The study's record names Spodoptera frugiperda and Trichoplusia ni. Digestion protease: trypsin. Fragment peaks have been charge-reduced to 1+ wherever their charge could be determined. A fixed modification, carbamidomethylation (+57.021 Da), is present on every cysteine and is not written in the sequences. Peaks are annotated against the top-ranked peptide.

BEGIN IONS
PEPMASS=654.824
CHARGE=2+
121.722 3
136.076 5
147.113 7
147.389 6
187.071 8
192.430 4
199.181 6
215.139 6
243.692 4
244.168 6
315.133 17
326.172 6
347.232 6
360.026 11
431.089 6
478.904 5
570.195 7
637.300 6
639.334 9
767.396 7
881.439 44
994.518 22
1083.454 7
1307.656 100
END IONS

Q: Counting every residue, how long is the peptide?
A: It contains 11 residues.

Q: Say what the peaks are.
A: {"y1": 147.113, "y3": 347.232, "y5": 639.334, "y6": 767.396, "y7": 881.439, "y8": 994.518, "b2": 187.071, "b3": 315.133, "Y immonium": 136.076}

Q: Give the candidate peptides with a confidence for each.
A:
- ADQLNQYESLK (confidence 0.99)

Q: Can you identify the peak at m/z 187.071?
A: m/z 187.071 is due to b2, that is, the first 2 residues (AD), charge 1+.

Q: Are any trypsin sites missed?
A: It has none.